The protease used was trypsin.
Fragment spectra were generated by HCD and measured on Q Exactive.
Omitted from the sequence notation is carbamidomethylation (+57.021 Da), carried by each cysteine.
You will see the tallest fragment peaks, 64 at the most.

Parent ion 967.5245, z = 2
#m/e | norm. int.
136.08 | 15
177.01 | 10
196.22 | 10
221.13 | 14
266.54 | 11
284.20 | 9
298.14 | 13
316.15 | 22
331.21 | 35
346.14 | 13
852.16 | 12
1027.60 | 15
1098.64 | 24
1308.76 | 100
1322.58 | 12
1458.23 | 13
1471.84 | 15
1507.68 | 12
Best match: VDTFYPIAGLIQIGDGVR
Reliability: 90%
Modified residues: none | Bond coverage: 6 of 17 | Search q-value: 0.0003 | Neutral mass: 1933.034 Da | Order not shown by the fragments: V1-T3, P6-I7, G9-D15, G16-R18
Identified fragments:
136.08 immonium Y
284.20 internal GLI
298.14 b3-H2O
316.15 b3
331.21 y3
1027.60 y10
1098.64 y11
1308.76 y13
1471.84 y14